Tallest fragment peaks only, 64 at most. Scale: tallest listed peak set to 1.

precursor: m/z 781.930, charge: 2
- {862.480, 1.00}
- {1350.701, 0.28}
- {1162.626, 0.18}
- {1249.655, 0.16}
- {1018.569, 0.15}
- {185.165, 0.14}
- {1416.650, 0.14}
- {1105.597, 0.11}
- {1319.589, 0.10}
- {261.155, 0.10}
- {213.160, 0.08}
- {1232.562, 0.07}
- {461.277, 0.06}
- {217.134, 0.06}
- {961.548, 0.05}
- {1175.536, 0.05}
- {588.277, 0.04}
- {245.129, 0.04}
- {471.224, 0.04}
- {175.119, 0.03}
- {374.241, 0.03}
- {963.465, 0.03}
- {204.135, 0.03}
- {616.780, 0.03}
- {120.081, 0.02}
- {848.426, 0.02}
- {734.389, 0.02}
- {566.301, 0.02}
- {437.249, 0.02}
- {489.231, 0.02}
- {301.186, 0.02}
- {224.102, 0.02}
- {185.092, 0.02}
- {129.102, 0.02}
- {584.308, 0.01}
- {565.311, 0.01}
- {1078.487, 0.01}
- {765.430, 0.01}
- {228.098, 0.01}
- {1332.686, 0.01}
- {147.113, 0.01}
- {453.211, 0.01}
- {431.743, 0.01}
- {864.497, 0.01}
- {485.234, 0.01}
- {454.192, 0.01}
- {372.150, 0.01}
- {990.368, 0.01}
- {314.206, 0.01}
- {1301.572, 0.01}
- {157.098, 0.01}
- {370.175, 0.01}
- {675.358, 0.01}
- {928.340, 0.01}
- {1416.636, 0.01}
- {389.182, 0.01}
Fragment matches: 175.12 y1 +R, 437.25 y3 +YV, 565.31 y4 +Q, 765.43 y6 +TV, 862.48 y7 +P, 431.74 y7(2+), 961.55 y8 +V, 1018.57 y9 +G, 1105.60 y10 +S, 1162.63 y11 +G, 1249.66 y12 +S, 1350.70 y13 +T, 213.16 b2 +LV, 314.21 b3 +T, 1332.69 y13-H2O, 584.31 b7-H2O, 185.17 a2, 129.10 GV-CO internal, 157.10 GV internal
Possible sequences:
1. LVTSGSGVPTVQYVR 99%
Modifications: none
Chemical formula: C69H115N19O22
Explained intensity: 67%
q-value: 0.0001
Species: Trichoplusia ni
Order not fixed by the main ion series: L1-V2, T10-V11, Y13-V14

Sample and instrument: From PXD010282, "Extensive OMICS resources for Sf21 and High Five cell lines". Species in the dataset: Spodoptera frugiperda and Trichoplusia ni. Conditions of this sample: strain: High Five; material: cells; extract: tryptic peptides, high pH reversed-phase prefractionated; method: MaxQuant Andromeda peak list, HCD FTMS. The proteins were cleaved with trypsin. Where isotope peaks gave a fragment's charge, it was converted to its singly charged m/z.